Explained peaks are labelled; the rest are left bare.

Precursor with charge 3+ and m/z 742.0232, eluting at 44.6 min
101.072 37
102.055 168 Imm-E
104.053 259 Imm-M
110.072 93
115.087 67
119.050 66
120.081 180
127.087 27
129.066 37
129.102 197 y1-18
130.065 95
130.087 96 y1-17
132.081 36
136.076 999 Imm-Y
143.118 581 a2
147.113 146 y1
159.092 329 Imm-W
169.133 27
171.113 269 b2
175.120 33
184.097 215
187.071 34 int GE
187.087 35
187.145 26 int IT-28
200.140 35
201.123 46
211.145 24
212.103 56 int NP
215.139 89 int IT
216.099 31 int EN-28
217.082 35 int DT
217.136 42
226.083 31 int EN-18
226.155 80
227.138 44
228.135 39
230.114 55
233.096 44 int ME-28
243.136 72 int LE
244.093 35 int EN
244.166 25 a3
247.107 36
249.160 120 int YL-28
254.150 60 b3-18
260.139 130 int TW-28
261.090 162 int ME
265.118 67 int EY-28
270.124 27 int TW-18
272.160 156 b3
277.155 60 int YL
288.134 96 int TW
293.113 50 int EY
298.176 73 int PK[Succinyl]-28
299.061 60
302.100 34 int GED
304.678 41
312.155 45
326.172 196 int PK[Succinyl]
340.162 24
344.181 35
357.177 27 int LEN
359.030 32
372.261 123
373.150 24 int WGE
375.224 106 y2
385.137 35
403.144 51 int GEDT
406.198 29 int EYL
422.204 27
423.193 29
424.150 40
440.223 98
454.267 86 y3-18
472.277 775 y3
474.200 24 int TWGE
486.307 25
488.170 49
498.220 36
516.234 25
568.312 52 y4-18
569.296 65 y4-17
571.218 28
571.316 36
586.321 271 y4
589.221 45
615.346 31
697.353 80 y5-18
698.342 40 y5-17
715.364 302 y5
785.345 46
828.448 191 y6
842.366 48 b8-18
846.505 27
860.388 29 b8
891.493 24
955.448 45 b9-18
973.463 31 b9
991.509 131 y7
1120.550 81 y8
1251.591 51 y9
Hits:
1. GITWGEDTLMEYLENPK[Succinyl]K, high, 99%
Modified residues: succinylation on K17 | Formula: C99H150N22O34S | Calculated mass: 2223.0406 Da | Backbone bonds with an ion: 12 of 17 | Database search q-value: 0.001 | Protein's organism: Mus musculus

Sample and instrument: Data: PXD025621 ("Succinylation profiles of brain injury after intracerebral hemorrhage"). Species: Mus musculus. Experimental condition: strain: C57BL/6; material: brain tissue; treatment: sham (saline injection); time: 3 days after surgery; extract: succinyllysine-enriched peptides. The enzyme used for digestion was trypsin. MS/MS on Q Exactive HF, fragmentation by HCD.